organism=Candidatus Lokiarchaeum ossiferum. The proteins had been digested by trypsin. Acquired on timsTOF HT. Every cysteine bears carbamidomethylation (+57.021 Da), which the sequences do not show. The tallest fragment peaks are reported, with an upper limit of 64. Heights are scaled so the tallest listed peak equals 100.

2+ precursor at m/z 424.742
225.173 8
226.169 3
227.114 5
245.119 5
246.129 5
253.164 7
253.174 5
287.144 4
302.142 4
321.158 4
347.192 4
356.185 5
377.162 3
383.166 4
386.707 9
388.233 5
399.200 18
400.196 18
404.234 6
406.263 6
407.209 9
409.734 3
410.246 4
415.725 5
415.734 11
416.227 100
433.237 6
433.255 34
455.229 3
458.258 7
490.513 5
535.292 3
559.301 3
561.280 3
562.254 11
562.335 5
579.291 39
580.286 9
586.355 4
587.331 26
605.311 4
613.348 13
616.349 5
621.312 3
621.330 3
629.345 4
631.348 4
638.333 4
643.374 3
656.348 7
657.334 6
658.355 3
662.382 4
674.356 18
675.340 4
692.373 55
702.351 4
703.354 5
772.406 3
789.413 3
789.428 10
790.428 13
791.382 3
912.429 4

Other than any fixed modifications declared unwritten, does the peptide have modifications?
No reportable modification.

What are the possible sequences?
RLYPGSR
Match probability: 99%
Also possible: none close

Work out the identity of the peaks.
mz,ion
253.164,b2-NH3
302.142,y3-NH3
399.200,y4-NH3
415.734,prec-H2O++
416.227,y4
433.255,b3
561.280,y5-H2O
562.254,y5-NH3
579.291,y5
587.331,b5
656.348,b6-H2O
657.334,b6-NH3
674.356,b6
675.340,y6-NH3
692.373,y6

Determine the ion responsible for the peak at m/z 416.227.
The m/z 416.227 peak is y4, meaning the last 4 residues (PGSR), charge 1+.

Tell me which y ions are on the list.
y4, y5 and y6.

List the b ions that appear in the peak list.
b3, b5 and b6.

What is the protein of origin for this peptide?
Tetrahedral aminopeptidase (NEF87_001497, A0ABY6HNY3), residues 99 to 105.